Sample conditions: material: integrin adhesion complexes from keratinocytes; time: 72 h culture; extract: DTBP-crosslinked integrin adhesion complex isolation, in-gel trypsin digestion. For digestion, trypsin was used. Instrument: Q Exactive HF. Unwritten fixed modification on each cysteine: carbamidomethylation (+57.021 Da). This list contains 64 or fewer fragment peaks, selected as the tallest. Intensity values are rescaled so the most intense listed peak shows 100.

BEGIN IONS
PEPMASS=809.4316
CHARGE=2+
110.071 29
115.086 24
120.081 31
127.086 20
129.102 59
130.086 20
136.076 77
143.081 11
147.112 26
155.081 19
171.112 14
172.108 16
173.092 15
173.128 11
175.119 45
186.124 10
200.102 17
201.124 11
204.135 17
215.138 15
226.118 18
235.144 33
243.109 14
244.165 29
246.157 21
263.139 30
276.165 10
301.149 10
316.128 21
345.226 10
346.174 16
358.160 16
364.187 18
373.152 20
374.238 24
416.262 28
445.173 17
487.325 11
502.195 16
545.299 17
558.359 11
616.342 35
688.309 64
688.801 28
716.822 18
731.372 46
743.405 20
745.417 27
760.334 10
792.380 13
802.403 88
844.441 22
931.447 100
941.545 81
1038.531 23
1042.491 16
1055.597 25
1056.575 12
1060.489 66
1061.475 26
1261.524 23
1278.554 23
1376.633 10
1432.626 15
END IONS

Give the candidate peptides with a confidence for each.
* VYTAQNPSAQALGLGK	0.99

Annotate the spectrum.
129.102 (y1-H2O+) | 130.086 (y1-NH3+) | 136.076 (immonium Y) | 147.112 (y1+) | 186.124 (y2-H2O+) | 204.135 (y2+) | 235.144 (a2+) | 263.139 (b2+) | 301.149 (int TAQ) | 346.174 (b3-H2O+) | 364.187 (b3+) | 374.238 (y4+) | 487.325 (y5+) | 558.359 (y6+) | 941.545 (y10+) | 1042.491 (b10-H2O+) | 1055.597 (y11+) | 1060.489 (b10+)

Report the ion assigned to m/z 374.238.
The ion observed at m/z 374.238 is y4+. It represents the last 4 residues (GLGK), charge 1+.

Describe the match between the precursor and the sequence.
Calculation gives m/z 809.4334, hence an error of -2.2 ppm.

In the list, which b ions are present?
b2, b3 and b10.